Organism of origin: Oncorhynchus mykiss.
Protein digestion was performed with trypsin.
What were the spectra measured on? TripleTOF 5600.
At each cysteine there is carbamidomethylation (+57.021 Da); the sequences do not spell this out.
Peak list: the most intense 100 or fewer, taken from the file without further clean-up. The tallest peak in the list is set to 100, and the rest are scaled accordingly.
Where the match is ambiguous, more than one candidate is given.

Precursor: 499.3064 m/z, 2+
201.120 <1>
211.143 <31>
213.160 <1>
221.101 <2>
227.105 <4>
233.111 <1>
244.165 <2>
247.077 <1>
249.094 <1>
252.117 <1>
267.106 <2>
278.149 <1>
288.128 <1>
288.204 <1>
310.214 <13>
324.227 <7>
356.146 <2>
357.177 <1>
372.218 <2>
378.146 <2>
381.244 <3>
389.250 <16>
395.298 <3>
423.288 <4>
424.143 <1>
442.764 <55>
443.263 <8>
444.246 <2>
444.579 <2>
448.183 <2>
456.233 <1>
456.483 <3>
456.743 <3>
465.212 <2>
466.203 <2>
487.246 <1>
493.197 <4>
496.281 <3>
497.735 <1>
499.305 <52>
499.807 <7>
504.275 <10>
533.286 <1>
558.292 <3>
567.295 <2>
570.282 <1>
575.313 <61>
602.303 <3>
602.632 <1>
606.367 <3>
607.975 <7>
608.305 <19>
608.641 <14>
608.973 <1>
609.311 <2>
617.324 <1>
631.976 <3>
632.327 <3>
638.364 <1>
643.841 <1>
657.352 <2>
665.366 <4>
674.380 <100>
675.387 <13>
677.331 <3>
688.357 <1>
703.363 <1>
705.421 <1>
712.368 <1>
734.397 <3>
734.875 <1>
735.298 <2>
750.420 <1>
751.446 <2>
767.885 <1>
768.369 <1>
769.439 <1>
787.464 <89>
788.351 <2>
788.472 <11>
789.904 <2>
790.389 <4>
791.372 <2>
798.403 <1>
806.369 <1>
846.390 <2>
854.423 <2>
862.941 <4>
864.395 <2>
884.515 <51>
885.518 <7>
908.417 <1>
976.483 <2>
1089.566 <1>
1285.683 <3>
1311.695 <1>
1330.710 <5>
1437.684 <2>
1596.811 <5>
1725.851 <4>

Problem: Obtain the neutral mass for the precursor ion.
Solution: 996.598 Da, which is the difference m/z − 1.00728 multiplied by 2.

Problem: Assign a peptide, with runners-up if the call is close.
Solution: IPLVADTLR - 0.99

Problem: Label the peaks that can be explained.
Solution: 288.204 -> y2; 389.250 -> y3; 504.275 -> y4; 575.313 -> y5; 674.380 -> y6; 787.464 -> y7; 884.515 -> y8; 442.764 -> y8 2+; 211.143 -> b2; 324.227 -> b3; 372.218 -> y3-NH3; 487.246 -> y4-NH3; 558.292 -> y5-NH3; 657.352 -> y6-NH3; 499.305 -> p 2+; 213.160 -> internal LV; 310.214 -> internal PLV; 443.263 -> y8 2+ M+1; 499.807 -> p 2+ M+1; 675.387 -> y6 M+1; 788.472 -> y7 M+1; 885.518 -> y8 M+1